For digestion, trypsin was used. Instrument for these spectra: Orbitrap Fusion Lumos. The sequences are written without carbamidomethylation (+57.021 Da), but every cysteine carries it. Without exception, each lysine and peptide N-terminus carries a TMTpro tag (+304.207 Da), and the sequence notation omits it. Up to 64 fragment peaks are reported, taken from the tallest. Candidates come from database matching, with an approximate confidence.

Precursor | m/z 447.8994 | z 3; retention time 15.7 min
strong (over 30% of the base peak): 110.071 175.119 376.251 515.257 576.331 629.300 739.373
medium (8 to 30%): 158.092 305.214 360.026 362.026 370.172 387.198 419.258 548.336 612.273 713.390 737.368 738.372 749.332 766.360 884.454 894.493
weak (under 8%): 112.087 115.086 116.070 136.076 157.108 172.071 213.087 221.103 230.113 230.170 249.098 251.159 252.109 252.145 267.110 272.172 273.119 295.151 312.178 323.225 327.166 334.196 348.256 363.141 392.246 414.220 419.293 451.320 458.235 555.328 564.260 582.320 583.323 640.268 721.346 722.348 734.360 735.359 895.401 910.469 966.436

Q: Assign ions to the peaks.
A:
mz,ion
175.12,y1
387.20,y3
458.24,y4
515.26,y5
629.30,y6
766.36,y7
895.40,y8
966.44,y9
376.25,b1
576.33,b3
713.39,b4
414.22,b5++
884.45,b6
157.11,y1-H2O
158.09,y1-NH3
273.12,y2-NH3
370.17,y3-NH3
612.27,y6-NH3
749.33,y7-NH3
348.26,a1
419.29,a2
548.34,a3
172.07,int. NG
213.09,int. PD
249.10,int. EH-H2O
252.11,int. HN
267.11,int. EH
110.07,Imm-H
112.09,Imm-R-NH3
305.21,tag ion

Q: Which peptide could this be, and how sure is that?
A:
1) AAEHNGAPDR (prob. 99%)

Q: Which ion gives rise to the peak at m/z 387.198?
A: Peak m/z 387.198 -> y3: the last 3 residues (PDR), charge 1+.